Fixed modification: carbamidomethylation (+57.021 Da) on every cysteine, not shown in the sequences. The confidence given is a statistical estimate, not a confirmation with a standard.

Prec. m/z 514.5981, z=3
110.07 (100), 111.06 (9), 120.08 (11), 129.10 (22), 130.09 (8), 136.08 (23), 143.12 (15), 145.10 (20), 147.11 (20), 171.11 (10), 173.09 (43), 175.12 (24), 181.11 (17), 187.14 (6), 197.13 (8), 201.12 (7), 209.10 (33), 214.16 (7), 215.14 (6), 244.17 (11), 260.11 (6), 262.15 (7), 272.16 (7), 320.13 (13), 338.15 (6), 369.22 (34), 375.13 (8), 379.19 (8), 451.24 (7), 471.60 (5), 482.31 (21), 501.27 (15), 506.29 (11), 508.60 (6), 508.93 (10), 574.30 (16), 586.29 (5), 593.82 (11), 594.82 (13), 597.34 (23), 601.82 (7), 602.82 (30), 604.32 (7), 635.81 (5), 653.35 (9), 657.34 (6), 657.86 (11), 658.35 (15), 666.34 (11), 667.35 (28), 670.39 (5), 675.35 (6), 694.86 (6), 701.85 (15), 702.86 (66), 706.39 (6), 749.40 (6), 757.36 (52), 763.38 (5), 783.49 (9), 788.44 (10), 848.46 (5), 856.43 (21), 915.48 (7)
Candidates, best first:
  HAEP[+15.9949]SRVGELFQR (likely)
What each peak is: imm(H) = 110.07, imm(F) = 120.08, y1 = 175.12, a2 = 181.11, b2 = 209.10, b3-H2O = 320.13, b3 = 338.15, precursor-H2O 3+ = 508.60, precursor-H2O 3+ iso1 = 508.93, y10-H2O 2+ = 593.82, y10 2+ = 602.82, y11-H2O 2+ = 658.35, y11 2+ = 667.35, y5-NH3 = 675.35, y12 2+ = 702.86, y6 = 749.40, y7 = 848.46

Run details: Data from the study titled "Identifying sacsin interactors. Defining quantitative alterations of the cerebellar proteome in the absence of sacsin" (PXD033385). Species listed for the study: Homo sapiens and Mus musculus. Sample details: strain: C57BL/6; material: cerebellum; genotype: wild type; extract: whole tissue lysate (8 M urea); method: Orbitrap Exploris 480. Digestion of the proteins employed trypsin. Fragmentation mode: HCD.